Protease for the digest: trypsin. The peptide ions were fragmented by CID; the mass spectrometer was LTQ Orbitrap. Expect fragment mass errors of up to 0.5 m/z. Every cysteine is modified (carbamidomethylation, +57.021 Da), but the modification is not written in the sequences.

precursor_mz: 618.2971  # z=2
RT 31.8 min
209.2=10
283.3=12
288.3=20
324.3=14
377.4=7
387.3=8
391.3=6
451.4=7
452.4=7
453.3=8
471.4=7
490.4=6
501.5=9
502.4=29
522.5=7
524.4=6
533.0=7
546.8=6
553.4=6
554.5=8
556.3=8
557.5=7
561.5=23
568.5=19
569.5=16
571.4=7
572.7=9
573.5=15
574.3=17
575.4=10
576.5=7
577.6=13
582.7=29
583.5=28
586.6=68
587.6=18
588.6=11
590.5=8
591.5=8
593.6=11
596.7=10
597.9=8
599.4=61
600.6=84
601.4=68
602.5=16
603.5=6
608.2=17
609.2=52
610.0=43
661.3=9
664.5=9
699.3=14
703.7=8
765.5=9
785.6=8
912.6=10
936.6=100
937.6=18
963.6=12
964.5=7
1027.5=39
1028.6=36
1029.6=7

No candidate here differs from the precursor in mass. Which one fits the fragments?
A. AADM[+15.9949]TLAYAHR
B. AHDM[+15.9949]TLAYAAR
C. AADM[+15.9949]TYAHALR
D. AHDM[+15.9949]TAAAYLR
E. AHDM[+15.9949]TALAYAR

It's D: AHDM[+15.9949]TAAAYLR. b and y ions matched to peaks: 2 for A, 9 for B, 3 for C, 14 for D and 10 for E.

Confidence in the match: near certain
Peak labels:
prec-H2O^2 609.2
y9 1027.5
y2 288.3
b3 324.3
y5 593.6
y8 912.6
b2 209.2
y7 765.5
y6 664.5
b8 785.6
b4-H2O 453.3
b4 471.4
y4 522.5
y3 451.4